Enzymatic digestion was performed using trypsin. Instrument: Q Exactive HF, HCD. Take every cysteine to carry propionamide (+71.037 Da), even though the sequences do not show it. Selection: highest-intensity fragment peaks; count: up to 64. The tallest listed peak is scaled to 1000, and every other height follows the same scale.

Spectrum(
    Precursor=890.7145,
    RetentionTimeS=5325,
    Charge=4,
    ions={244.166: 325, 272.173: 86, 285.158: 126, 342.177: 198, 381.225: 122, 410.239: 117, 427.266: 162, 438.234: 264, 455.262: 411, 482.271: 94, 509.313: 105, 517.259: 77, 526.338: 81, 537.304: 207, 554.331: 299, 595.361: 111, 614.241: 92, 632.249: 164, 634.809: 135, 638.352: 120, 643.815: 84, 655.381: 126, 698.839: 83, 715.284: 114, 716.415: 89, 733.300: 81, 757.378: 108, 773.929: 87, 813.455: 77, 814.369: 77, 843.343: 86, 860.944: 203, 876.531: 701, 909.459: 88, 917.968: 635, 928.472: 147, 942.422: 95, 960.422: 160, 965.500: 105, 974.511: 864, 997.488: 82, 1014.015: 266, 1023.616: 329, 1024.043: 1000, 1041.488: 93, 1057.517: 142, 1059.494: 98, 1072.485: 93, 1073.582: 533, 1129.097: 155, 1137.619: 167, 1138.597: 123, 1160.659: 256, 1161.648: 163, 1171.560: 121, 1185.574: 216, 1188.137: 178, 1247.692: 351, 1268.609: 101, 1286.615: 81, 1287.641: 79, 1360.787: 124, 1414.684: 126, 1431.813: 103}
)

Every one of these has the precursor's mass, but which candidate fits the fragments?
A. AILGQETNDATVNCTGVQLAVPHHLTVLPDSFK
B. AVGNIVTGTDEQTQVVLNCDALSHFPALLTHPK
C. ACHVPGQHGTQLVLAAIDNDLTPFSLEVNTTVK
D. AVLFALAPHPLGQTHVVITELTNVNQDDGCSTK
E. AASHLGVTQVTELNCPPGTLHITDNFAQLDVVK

Chosen: B (AVGNIVTGTDEQTQVVLNCDALSHFPALLTHPK).

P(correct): 99%
What each peak is:
244.17	y2
285.16	internal GNI
342.18	b4
381.23	y3
427.27	a5
438.23	b5-NH3
455.26	b5
482.27	y4
526.34	a6
537.30	b6-NH3
554.33	b6
595.36	y5
638.35	b7-NH3
655.38	b7
716.42	y13^2
773.93	y14^2
813.46	b9
860.94	y15^2
876.53	y8
909.46	y16-NH3^2
917.97	y16^2
928.47	b10
965.50	y17-H2O^2
974.51	y17^2
1024.04	y18^2
1057.52	b11
1073.58	y19^2
1129.10	y20-NH3^2
1137.62	y20^2
1160.66	y10
1185.57	b12
1188.14	y21^2
1247.69	y11
1268.61	b13-H2O
1286.62	b13
1360.79	y12
1414.68	b14
1431.81	y13